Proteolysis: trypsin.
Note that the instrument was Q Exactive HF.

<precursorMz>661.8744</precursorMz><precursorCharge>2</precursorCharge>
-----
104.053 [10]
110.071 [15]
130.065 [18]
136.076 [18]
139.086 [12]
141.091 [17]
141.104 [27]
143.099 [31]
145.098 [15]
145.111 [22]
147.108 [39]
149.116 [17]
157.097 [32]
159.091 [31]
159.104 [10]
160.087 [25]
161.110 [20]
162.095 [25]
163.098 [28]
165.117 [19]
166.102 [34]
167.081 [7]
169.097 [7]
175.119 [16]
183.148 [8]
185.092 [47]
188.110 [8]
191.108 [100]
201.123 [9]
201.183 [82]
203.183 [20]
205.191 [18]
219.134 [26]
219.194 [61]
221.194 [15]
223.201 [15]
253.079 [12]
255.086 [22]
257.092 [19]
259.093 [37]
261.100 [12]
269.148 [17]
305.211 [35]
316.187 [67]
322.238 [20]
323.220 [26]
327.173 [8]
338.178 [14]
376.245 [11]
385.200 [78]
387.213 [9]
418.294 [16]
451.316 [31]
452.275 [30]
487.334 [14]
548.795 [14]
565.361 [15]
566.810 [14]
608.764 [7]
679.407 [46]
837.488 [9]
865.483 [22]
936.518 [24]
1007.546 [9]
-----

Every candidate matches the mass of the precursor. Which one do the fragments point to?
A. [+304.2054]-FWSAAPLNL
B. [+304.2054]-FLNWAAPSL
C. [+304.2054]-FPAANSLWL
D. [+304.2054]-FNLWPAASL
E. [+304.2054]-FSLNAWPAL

Answer: B, [+304.2054]-FLNWAAPSL. Matches among the b and y ions: 1 for A, 8 for B, 1 for C, 4 for D and 2 for E.

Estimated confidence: 99%
Explained peaks:
  316.187 y3
  679.407 b3
  305.211 whole tag
  159.091 Imm-W
  452.275 b1
  219.134 y2
  936.518 b5
  865.483 b4
  565.361 b2
  1007.546 b6
  837.488 a4
  201.123 y2-H2O